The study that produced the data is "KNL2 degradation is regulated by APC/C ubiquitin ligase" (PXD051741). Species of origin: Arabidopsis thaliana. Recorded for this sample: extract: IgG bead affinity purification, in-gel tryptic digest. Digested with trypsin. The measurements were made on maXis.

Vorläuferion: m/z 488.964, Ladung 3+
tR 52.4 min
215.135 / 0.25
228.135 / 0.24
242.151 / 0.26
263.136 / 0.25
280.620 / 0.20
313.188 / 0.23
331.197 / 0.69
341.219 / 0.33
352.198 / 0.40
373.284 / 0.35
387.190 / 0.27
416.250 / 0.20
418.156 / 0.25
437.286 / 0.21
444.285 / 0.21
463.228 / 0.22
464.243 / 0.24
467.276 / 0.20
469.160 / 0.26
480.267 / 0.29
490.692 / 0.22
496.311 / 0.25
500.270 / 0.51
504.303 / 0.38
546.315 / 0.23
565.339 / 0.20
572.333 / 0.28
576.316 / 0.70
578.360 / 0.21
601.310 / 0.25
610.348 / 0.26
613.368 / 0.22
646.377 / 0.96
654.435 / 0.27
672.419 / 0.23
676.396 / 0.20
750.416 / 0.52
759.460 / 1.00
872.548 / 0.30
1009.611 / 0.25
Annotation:
- y7+, 759.460
- y6+, 646.377
- b5-NH3+, 576.316
- internal LTH, 352.198
- y3+, 373.284
- y8+, 872.548
- y5-NH3+, 572.333
- internal IGTD, 387.190
- b2+, 242.151
- y9+, 1009.611
- y12++, 676.396
Peptide call: LQLTHLIGTDLLK
ID confidence: very high, 99%
Lower-ranked matches: none
Mods: none
Elemental formula: C67H117N17O19
Bond coverage: 7 of 12
Precursor neutral mass: 1463.870 Da
Order not fixed by the main ion series: L3-T4, G8-D10, L11-K13